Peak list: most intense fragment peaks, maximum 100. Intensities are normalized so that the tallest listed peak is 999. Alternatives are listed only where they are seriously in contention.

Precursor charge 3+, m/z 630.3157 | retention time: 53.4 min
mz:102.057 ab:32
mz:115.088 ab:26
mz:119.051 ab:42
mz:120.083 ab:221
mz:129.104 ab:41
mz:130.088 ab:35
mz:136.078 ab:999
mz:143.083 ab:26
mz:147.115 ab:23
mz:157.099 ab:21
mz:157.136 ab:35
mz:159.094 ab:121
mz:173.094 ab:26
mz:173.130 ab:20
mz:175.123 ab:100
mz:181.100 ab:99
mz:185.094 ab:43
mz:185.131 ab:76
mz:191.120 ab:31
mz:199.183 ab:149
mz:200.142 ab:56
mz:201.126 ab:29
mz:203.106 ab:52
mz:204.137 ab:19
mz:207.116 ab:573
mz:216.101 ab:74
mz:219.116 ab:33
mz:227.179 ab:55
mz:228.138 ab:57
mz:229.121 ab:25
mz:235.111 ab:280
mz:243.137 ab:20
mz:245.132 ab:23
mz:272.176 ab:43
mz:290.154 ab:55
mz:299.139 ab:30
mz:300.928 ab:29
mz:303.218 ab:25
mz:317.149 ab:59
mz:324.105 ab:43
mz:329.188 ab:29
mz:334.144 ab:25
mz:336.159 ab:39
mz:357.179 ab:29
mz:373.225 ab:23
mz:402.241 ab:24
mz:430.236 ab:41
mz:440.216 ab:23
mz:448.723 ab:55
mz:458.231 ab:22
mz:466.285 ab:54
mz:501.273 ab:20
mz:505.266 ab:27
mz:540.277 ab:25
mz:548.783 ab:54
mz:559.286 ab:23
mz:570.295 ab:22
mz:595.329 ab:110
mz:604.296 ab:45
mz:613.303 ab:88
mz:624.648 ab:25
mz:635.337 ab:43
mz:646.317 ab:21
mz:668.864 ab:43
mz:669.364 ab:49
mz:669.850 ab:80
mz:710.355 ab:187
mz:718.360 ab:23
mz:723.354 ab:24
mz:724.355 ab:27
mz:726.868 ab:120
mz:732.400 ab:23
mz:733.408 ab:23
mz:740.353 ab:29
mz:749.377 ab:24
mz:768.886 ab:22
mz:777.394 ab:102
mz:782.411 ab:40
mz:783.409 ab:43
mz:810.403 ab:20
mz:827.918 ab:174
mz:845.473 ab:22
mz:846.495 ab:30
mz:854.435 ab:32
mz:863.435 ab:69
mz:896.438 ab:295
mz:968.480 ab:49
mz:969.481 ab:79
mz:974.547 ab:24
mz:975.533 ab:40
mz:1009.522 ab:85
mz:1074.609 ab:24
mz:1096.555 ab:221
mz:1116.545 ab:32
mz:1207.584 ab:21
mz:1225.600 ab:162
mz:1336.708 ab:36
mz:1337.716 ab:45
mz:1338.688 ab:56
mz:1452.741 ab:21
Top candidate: YATTNLESLWDEYKR
ID confidence: 99%
Close rivals: -
PTMs: none | Elemental formula: C85H125N21O28 | Calculated mass: 1887.9003 Da | Intensity explained: 69% | Backbone bonds with an ion: 14 of 14 | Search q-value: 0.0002 | Taxon: Carnobacterium maltaromaticum
Assigned peaks: 136.08 [Y immonium], 207.12 [a2], 896.44 [y6], 235.11 [b2], 1096.56 [y8], 710.36 [y5], 827.92 [y13^2], 1225.60 [y9], 159.09 [W immonium], 726.87 [y11^2], 595.33 [y4], 777.39 [y12^2], 175.12 [y1], 613.30 [y9^2], 1009.52 [y7], 669.85 [y10^2], 216.10 [internal-TN], 863.44 [y14^2], 317.15 [internal-TTN], 228.14 [internal-NL], 200.14 [internal-NL-CO], 1338.69 [y10], 448.72 [y6^2], 466.29 [y3], 548.78 [y8^2], 203.11 [internal-TT], 604.30 [y9-H2O^2], 185.09 [internal-TT-H2O], 430.24 [internal-TTNL], 336.16 [b3], 102.06 [E immonium], 854.44 [y14-H2O^2], 299.14 [internal-TTN-H2O], 357.18 [internal-NLE], 329.19 [internal-TNL], 201.13 [internal-SL], 505.27 [y7^2], 173.09 [internal-AT], 303.22 [y2], 718.36 [y11-NH3^2], 768.89 [y12-NH3^2], 458.23 [internal-TNLE], 1207.58 [y9-H2O], 1452.74 [y11], 173.13 [internal-SL-CO], 243.14 [internal-LE]

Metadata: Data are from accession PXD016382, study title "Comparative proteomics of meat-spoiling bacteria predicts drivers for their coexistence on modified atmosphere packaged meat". Sample conditions: material: bacterial cells; medium: meat simulation medium; time: exponential growth phase. For digestion, trypsin was used. Instrument and fragmentation method: Q Exactive HF-X, HCD.